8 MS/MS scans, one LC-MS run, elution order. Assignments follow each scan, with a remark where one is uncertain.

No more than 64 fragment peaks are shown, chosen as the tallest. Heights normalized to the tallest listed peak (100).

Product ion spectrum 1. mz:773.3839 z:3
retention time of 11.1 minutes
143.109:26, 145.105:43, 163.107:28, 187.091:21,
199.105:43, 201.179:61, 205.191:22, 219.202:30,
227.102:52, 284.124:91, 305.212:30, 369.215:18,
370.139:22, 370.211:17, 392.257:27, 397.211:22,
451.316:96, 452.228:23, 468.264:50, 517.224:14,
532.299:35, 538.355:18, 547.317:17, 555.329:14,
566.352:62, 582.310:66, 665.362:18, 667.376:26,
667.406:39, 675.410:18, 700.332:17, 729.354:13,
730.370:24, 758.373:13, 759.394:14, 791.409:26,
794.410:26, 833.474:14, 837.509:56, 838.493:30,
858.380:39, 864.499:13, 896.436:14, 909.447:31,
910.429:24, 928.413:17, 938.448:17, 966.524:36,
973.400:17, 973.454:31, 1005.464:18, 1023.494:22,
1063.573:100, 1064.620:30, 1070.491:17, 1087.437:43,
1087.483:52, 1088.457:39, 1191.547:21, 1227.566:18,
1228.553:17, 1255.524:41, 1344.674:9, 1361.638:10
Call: (+304.21)-YNM(+15.99)EN(+0.98)GGPAPEGITDK(+304.21), probability 90%
Fragment ions:
143.109:26 = ?, 145.105:43 = ?, 163.107:28 = ?, 187.091:21 = ?,
199.105:43 = ?, 201.179:61 = ?, 205.191:22 = ?, 219.202:30 = ?,
227.102:52 = ?, 284.124:91 = internal PEG, 305.212:30 = intact tag, 369.215:18 = ?,
370.139:22 = ?, 370.211:17 = ?, 392.257:27 = ?, 397.211:22 = internal PEGI,
451.316:96 = y1, 452.228:23 = ?, 468.264:50 = ?, 517.224:14 = ?,
532.299:35 = y7(2+), 538.355:18 = ?, 547.317:17 = ?, 555.329:14 = ?,
566.352:62 = y2, 582.310:66 = b2, 665.362:18 = ?, 667.376:26 = ?,
667.406:39 = y3, 675.410:18 = ?, 700.332:17 = ?, 729.354:13 = b3,
730.370:24 = ?, 758.373:13 = ?, 759.394:14 = ?, 791.409:26 = ?,
794.410:26 = ?, 833.474:14 = ?, 837.509:56 = y5, 838.493:30 = ?,
858.380:39 = ?, 864.499:13 = ?, 896.436:14 = ?, 909.447:31 = ?,
910.429:24 = ?, 928.413:17 = ?, 938.448:17 = ?, 966.524:36 = y6,
973.400:17 = ?, 973.454:31 = ?, 1005.464:18 = ?, 1023.494:22 = ?,
1063.573:100 = y7, 1064.620:30 = ?, 1070.491:17 = ?, 1087.437:43 = ?,
1087.483:52 = b7, 1088.457:39 = ?, 1191.547:21 = ?, 1227.566:18 = ?,
1228.553:17 = ?, 1255.524:41 = ?, 1344.674:9 = ?, 1361.638:10 = ?

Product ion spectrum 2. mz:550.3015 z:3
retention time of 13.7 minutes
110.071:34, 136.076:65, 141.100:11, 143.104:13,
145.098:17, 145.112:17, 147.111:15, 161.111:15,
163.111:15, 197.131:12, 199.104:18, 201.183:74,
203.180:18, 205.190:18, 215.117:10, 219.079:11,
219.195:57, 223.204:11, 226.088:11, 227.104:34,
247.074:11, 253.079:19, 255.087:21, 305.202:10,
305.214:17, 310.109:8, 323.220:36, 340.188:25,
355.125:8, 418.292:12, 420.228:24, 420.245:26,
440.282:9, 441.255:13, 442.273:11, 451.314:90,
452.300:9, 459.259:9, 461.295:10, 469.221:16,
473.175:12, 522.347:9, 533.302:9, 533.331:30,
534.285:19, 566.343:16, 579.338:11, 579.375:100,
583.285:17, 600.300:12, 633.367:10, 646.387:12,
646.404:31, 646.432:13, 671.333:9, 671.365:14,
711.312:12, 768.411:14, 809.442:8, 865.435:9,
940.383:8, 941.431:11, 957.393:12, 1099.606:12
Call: (+304.21)-DLIYASDDK(+304.21) at M+1, probability 99%
Fragment ions:
110.071:34 = ?, 136.076:65 = immonium Y, 141.100:11 = ?, 143.104:13 = ?,
145.098:17 = ?, 145.112:17 = ?, 147.111:15 = ?, 161.111:15 = ?,
163.111:15 = ?, 197.131:12 = ?, 199.104:18 = ?, 201.183:74 = ?,
203.180:18 = ?, 205.190:18 = ?, 215.117:10 = ?, 219.079:11 = ?,
219.195:57 = ?, 223.204:11 = ?, 226.088:11 = ?, 227.104:34 = ?,
247.074:11 = ?, 253.079:19 = ?, 255.087:21 = ?, 305.202:10 = ?,
305.214:17 = intact tag, 310.109:8 = ?, 323.220:36 = ?, 340.188:25 = ?,
355.125:8 = ?, 418.292:12 = ?, 420.228:24 = y5(2+), 420.245:26 = b1,
440.282:9 = ?, 441.255:13 = ?, 442.273:11 = ?, 451.314:90 = y1,
452.300:9 = ?, 459.259:9 = ?, 461.295:10 = ?, 469.221:16 = ?,
473.175:12 = ?, 522.347:9 = ?, 533.302:9 = ?, 533.331:30 = b2,
534.285:19 = ?, 566.343:16 = y2, 579.338:11 = ?, 579.375:100 = ?,
583.285:17 = ?, 600.300:12 = ?, 633.367:10 = ?, 646.387:12 = ?,
646.404:31 = b3, 646.432:13 = ?, 671.333:9 = ?, 671.365:14 = ?,
711.312:12 = ?, 768.411:14 = y4, 809.442:8 = ?, 865.435:9 = ?,
940.383:8 = ?, 941.431:11 = ?, 957.393:12 = ?, 1099.606:12 = ?

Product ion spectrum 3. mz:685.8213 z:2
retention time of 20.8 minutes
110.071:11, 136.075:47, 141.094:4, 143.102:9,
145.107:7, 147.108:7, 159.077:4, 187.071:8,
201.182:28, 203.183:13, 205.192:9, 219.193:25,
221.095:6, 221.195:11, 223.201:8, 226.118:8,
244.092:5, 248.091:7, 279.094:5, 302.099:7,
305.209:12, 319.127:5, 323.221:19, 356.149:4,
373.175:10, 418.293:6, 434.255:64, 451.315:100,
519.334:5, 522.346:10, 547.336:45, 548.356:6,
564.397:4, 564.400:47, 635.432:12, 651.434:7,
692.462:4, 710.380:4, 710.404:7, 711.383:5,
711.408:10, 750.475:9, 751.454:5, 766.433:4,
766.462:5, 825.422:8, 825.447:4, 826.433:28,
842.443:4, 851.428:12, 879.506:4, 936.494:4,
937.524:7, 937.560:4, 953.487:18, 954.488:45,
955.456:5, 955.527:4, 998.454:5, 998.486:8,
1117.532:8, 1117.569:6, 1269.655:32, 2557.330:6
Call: not identified

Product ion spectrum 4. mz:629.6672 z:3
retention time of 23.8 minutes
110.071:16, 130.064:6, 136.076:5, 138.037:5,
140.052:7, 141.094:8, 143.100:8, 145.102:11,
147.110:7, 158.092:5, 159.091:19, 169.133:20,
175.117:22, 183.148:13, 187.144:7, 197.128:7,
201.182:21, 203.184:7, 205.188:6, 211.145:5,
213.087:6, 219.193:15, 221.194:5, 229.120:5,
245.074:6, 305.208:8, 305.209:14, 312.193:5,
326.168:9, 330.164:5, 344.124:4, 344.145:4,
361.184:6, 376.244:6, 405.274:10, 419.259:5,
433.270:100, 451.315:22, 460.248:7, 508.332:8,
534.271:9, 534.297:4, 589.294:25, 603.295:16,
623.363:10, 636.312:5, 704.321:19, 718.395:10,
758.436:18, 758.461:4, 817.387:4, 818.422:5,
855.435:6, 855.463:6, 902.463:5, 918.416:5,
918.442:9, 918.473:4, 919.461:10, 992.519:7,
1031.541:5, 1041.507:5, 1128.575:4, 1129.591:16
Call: (+304.21)-QPVEPLTLDEVADR at M+1, probability 99%
Fragment ions:
110.071:16 = ?, 130.064:6 = ?, 136.076:5 = ?, 138.037:5 = ?,
140.052:7 = ?, 141.094:8 = ?, 143.100:8 = ?, 145.102:11 = ?,
147.110:7 = ?, 158.092:5 = y1-17, 159.091:19 = ?, 169.133:20 = ?,
175.117:22 = y1, 183.148:13 = ?, 187.144:7 = ?, 197.128:7 = ?,
201.182:21 = ?, 203.184:7 = ?, 205.188:6 = ?, 211.145:5 = ?,
213.087:6 = ?, 219.193:15 = ?, 221.194:5 = ?, 229.120:5 = ?,
245.074:6 = ?, 305.208:8 = ?, 305.209:14 = intact tag, 312.193:5 = internal PLT,
326.168:9 = internal PVE, 330.164:5 = internal TLD, 344.124:4 = ?, 344.145:4 = y6-17(2+),
361.184:6 = y3, 376.244:6 = ?, 405.274:10 = a1, 419.259:5 = ?,
433.270:100 = b1, 451.315:22 = ?, 460.248:7 = y4, 508.332:8 = ?,
534.271:9 = ?, 534.297:4 = ?, 589.294:25 = y5, 603.295:16 = ?,
623.363:10 = ?, 636.312:5 = ?, 704.321:19 = y6, 718.395:10 = ?,
758.436:18 = b4, 758.461:4 = ?, 817.387:4 = ?, 818.422:5 = ?,
855.435:6 = ?, 855.463:6 = ?, 902.463:5 = ?, 918.416:5 = ?,
918.442:9 = y8, 918.473:4 = ?, 919.461:10 = ?, 992.519:7 = ?,
1031.541:5 = y9, 1041.507:5 = ?, 1128.575:4 = y10, 1129.591:16 = ?

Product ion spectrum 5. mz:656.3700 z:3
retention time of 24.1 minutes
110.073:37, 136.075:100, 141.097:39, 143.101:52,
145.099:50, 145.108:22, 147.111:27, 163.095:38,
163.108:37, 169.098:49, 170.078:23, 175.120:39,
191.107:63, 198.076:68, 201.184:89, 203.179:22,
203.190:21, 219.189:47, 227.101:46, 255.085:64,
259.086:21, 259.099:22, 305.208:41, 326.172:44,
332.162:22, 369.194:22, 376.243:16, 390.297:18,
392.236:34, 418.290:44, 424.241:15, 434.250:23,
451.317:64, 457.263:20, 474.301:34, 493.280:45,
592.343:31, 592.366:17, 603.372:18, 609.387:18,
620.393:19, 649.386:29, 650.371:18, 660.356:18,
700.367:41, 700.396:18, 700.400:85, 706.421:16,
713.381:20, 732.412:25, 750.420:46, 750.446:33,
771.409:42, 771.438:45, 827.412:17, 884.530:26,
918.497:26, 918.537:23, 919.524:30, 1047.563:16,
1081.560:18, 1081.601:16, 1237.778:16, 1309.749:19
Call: (+304.21)-STVGTPAYIAPEVLSR at M+2, probability 99%
Fragment ions:
110.073:37 = ?, 136.075:100 = immonium Y, 141.097:39 = ?, 143.101:52 = ?,
145.099:50 = ?, 145.108:22 = ?, 147.111:27 = ?, 163.095:38 = ?,
163.108:37 = ?, 169.098:49 = ?, 170.078:23 = ?, 175.120:39 = y1,
191.107:63 = ?, 198.076:68 = ?, 201.184:89 = ?, 203.179:22 = ?,
203.190:21 = ?, 219.189:47 = ?, 227.101:46 = ?, 255.085:64 = ?,
259.086:21 = ?, 259.099:22 = ?, 305.208:41 = ?, 326.172:44 = internal PEV,
332.162:22 = internal PAY, 369.194:22 = ?, 376.243:16 = ?, 390.297:18 = ?,
392.236:34 = ?, 418.290:44 = ?, 424.241:15 = ?, 434.250:23 = y8-17(2+),
451.317:64 = ?, 457.263:20 = ?, 474.301:34 = y4, 493.280:45 = ?,
592.343:31 = ?, 592.366:17 = b3, 603.372:18 = ?, 609.387:18 = ?,
620.393:19 = ?, 649.386:29 = b4, 650.371:18 = ?, 660.356:18 = ?,
700.367:41 = ?, 700.396:18 = ?, 700.400:85 = y6, 706.421:16 = ?,
713.381:20 = ?, 732.412:25 = b5-18, 750.420:46 = b5, 750.446:33 = ?,
771.409:42 = ?, 771.438:45 = y7, 827.412:17 = ?, 884.530:26 = y8,
918.497:26 = ?, 918.537:23 = b7, 919.524:30 = ?, 1047.563:16 = y9,
1081.560:18 = ?, 1081.601:16 = b8, 1237.778:16 = ?, 1309.749:19 = ?

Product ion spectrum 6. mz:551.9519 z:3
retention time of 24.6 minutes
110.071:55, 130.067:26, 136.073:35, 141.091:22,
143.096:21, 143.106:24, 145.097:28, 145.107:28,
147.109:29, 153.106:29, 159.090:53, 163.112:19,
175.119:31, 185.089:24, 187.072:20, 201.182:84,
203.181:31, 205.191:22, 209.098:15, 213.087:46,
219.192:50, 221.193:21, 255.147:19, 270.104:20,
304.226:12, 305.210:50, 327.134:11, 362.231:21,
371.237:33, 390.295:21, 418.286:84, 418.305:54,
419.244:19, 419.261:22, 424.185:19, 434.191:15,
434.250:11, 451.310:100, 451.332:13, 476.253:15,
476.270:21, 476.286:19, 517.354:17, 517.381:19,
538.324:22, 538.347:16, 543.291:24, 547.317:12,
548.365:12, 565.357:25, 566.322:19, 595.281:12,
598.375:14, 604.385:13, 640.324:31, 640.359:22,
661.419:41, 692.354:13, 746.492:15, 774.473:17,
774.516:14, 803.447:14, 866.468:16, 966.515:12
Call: (+304.21)-GGFVSNFPGDVPR at M+1, probability 45%
Fragment ions:
110.071:55 = ?, 130.067:26 = ?, 136.073:35 = ?, 141.091:22 = ?,
143.096:21 = ?, 143.106:24 = ?, 145.097:28 = ?, 145.107:28 = ?,
147.109:29 = ?, 153.106:29 = ?, 159.090:53 = ?, 163.112:19 = ?,
175.119:31 = y1, 185.089:24 = ?, 187.072:20 = ?, 201.182:84 = ?,
203.181:31 = ?, 205.191:22 = ?, 209.098:15 = ?, 213.087:46 = ?,
219.192:50 = ?, 221.193:21 = ?, 255.147:19 = y2-17, 270.104:20 = ?,
304.226:12 = ?, 305.210:50 = intact tag, 327.134:11 = ?, 362.231:21 = b1,
371.237:33 = y3, 390.295:21 = ?, 418.286:84 = ?, 418.305:54 = ?,
419.244:19 = ?, 419.261:22 = b2, 424.185:19 = ?, 434.191:15 = ?,
434.250:11 = ?, 451.310:100 = ?, 451.332:13 = ?, 476.253:15 = ?,
476.270:21 = ?, 476.286:19 = ?, 517.354:17 = ?, 517.381:19 = ?,
538.324:22 = a3, 538.347:16 = ?, 543.291:24 = y5, 547.317:12 = ?,
548.365:12 = ?, 565.357:25 = ?, 566.322:19 = b3, 595.281:12 = ?,
598.375:14 = ?, 604.385:13 = ?, 640.324:31 = ?, 640.359:22 = ?,
661.419:41 = ?, 692.354:13 = ?, 746.492:15 = ?, 774.473:17 = ?,
774.516:14 = ?, 803.447:14 = ?, 866.468:16 = b6, 966.515:12 = ?

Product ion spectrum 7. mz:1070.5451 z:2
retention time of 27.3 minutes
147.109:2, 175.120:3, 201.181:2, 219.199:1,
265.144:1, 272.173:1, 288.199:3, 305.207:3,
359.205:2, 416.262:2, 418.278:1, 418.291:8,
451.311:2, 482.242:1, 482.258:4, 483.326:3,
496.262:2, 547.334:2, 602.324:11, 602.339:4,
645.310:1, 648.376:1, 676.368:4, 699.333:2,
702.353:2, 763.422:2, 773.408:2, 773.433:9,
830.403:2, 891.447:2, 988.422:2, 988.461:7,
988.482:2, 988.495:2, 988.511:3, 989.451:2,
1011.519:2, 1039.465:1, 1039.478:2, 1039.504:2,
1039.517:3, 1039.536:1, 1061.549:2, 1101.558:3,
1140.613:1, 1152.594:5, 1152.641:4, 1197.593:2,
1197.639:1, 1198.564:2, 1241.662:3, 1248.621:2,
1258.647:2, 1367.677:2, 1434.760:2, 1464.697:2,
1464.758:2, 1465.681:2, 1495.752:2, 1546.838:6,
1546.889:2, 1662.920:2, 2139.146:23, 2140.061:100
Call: (+304.21)-IEESEFLPSSN(+0.98)GELQR, probability 85%
Fragment ions:
147.109:2 = ?, 175.120:3 = y1, 201.181:2 = ?, 219.199:1 = ?,
265.144:1 = ?, 272.173:1 = ?, 288.199:3 = ?, 305.207:3 = ?,
359.205:2 = ?, 416.262:2 = y3, 418.278:1 = ?, 418.291:8 = b1,
451.311:2 = ?, 482.242:1 = ?, 482.258:4 = ?, 483.326:3 = ?,
496.262:2 = ?, 547.334:2 = b2, 602.324:11 = y5, 602.339:4 = ?,
645.310:1 = ?, 648.376:1 = a3, 676.368:4 = ?, 699.333:2 = y6-18,
702.353:2 = ?, 763.422:2 = b4, 773.408:2 = ?, 773.433:9 = ?,
830.403:2 = ?, 891.447:2 = ?, 988.422:2 = ?, 988.461:7 = y9,
988.482:2 = ?, 988.495:2 = ?, 988.511:3 = ?, 989.451:2 = ?,
1011.519:2 = ?, 1039.465:1 = ?, 1039.478:2 = ?, 1039.504:2 = ?,
1039.517:3 = b6, 1039.536:1 = ?, 1061.549:2 = precursor-18(2+), 1101.558:3 = y10,
1140.613:1 = ?, 1152.594:5 = b7, 1152.641:4 = ?, 1197.593:2 = ?,
1197.639:1 = ?, 1198.564:2 = ?, 1241.662:3 = ?, 1248.621:2 = y11,
1258.647:2 = ?, 1367.677:2 = ?, 1434.760:2 = ?, 1464.697:2 = y13,
1464.758:2 = ?, 1465.681:2 = ?, 1495.752:2 = ?, 1546.838:6 = ?,
1546.889:2 = ?, 1662.920:2 = ?, 2139.146:23 = ?, 2140.061:100 = precursor

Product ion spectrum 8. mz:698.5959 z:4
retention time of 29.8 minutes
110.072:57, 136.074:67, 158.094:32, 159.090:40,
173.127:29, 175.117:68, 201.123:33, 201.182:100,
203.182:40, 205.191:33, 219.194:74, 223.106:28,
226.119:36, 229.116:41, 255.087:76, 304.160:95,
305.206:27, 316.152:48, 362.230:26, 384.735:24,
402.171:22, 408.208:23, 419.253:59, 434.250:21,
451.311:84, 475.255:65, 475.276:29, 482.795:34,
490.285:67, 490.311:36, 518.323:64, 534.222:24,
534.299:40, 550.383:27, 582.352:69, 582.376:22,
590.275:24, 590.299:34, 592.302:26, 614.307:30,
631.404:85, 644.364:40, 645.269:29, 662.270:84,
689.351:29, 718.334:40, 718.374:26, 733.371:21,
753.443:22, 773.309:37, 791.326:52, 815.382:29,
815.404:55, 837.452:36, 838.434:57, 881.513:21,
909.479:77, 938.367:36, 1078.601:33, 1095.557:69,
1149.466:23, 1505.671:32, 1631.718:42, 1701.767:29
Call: (+304.21)-GQPGHGAWMYDGSAMENLMK(+304.21) at M+3, probability 80% / (+304.21)-GQPGHGAWMYDGSAMEN(+0.98)LMK(+304.21) at M+2, probability 10%
The extra dalton could be deamidation or an isotope peak.
Fragment ions (top candidate):
110.072:57 = immonium H, 136.074:67 = immonium Y, 158.094:32 = ?, 159.090:40 = immonium W,
173.127:29 = ?, 175.117:68 = ?, 201.123:33 = ?, 201.182:100 = ?,
203.182:40 = ?, 205.191:33 = ?, 219.194:74 = ?, 223.106:28 = ?,
226.119:36 = ?, 229.116:41 = ?, 255.087:76 = ?, 304.160:95 = ?,
305.206:27 = ?, 316.152:48 = ?, 362.230:26 = b1, 384.735:24 = ?,
402.171:22 = ?, 408.208:23 = ?, 419.253:59 = ?, 434.250:21 = ?,
451.311:84 = y1, 475.255:65 = ?, 475.276:29 = ?, 482.795:34 = ?,
490.285:67 = b2, 490.311:36 = ?, 518.323:64 = ?, 534.222:24 = ?,
534.299:40 = ?, 550.383:27 = ?, 582.352:69 = y2, 582.376:22 = ?,
590.275:24 = ?, 590.299:34 = ?, 592.302:26 = ?, 614.307:30 = y8(2+),
631.404:85 = ?, 644.364:40 = b4, 645.269:29 = ?, 662.270:84 = ?,
689.351:29 = ?, 718.334:40 = ?, 718.374:26 = ?, 733.371:21 = ?,
753.443:22 = ?, 773.309:37 = ?, 791.326:52 = ?, 815.382:29 = ?,
815.404:55 = ?, 837.452:36 = ?, 838.434:57 = b6, 881.513:21 = ?,
909.479:77 = b7, 938.367:36 = ?, 1078.601:33 = ?, 1095.557:69 = b8,
1149.466:23 = ?, 1505.671:32 = ?, 1631.718:42 = b13-17, 1701.767:29 = b14-18

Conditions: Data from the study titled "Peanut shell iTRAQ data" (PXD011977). Origin (species): Arachis hypogaea. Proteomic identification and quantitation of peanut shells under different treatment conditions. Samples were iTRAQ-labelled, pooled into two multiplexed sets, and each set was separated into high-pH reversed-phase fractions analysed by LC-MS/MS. Experimental condition: run type: fraction series; material: shell; extract: high-pH reversed-phase peptide fraction; itraq channels: mixed treatment conditions. Proteolysis: trypsin. MS instrument: TripleTOF 5600.